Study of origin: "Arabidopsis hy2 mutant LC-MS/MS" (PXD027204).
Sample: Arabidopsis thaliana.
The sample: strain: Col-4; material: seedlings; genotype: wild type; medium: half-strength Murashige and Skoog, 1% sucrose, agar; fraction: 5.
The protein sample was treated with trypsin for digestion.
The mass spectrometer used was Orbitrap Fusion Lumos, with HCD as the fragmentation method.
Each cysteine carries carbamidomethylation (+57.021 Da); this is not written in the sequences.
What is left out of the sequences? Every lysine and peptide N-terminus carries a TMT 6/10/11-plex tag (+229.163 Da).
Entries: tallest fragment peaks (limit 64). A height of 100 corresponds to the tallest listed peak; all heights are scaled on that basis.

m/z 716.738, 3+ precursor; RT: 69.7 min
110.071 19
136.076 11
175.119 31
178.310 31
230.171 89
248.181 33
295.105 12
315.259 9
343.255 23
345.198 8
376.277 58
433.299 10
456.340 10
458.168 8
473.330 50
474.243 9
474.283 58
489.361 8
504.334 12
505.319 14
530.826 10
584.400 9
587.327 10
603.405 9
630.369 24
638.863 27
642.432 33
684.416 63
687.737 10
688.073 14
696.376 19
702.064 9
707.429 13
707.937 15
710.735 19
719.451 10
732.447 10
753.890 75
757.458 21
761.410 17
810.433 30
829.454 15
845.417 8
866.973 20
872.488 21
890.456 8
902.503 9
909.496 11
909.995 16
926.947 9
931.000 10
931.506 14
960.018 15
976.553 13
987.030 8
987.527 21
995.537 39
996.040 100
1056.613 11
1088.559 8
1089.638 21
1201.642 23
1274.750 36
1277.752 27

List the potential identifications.
#1 TSGKDITDDDIIQLR | 99%

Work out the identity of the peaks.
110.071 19 unknown
136.076 11 unknown
175.119 31 y_1
178.310 31 unknown
230.171 89 cleaved tag
248.181 33 unknown
295.105 12 unknown
315.259 9 unknown
343.255 23 unknown
345.198 8 unknown
376.277 58 unknown
433.299 10 unknown
456.340 10 unknown
458.168 8 unknown
473.330 50 unknown
474.243 9 unknown
474.283 58 b_5++
489.361 8 unknown
504.334 12 unknown
505.319 14 unknown
530.826 10 b_6++
584.400 9 unknown
587.327 10 unknown
603.405 9 unknown
630.369 24 unknown
638.863 27 b_8++
642.432 33 y_5
684.416 63 unknown
687.737 10 unknown
688.073 14 unknown
696.376 19 b_9++
702.064 9 unknown
707.429 13 unknown
707.937 15 unknown
710.735 19 prec-H2O+++
719.451 10 unknown
732.447 10 unknown
753.890 75 b_10++
757.458 21 y_6
761.410 17 unknown
810.433 30 b_11++
829.454 15 unknown
845.417 8 unknown
866.973 20 b_12++
872.488 21 y_7
890.456 8 unknown
902.503 9 unknown
909.496 11 y_14++
909.995 16 y_14++ M+1
926.947 9 unknown
931.000 10 b_13++
931.506 14 b_13++ M+1
960.018 15 unknown
976.553 13 unknown
987.030 8 unknown
987.527 21 unknown
995.537 39 unknown
996.040 100 unknown
1056.613 11 unknown
1088.559 8 y_9
1089.638 21 unknown
1201.642 23 y_10
1274.750 36 unknown
1277.752 27 unknown
Probably mixed in: LLQETIEK/2 at m/z 716.45, with 376.277 is y_1, 456.340 is b_2, 505.319 is y_2, 584.400 is b_3, 719.451 is y_4, 976.553 is y_6, 1056.613 is b_7, 1089.638 is y_7